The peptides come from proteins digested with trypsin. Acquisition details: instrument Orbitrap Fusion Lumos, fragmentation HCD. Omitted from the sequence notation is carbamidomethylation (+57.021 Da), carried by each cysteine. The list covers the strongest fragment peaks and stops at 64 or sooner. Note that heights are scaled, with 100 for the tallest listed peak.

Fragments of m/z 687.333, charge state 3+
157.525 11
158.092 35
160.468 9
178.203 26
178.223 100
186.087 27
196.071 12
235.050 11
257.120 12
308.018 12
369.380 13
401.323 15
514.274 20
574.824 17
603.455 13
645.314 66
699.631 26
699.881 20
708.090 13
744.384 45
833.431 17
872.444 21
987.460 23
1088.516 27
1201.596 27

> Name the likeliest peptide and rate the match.
NASNTEK(gg)LTDQVMQNPR, probability 99%

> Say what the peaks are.
514.274  y4
645.314  y5
744.384  y6
872.444  y7
987.460  y8
1088.516  y9
1201.596  y10
186.087  b2
158.092  a2

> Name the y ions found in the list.
y4, y5, y6, y7, y8, y9 and y10.

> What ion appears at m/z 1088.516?
The peak at m/z 1088.516 is y9: the last 9 residues (TDQVMQNPR), charge 1+.

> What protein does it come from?
Nucleosome assembly protein 1-like 4 (NAP1L4, Q99733), residues 20 to 36.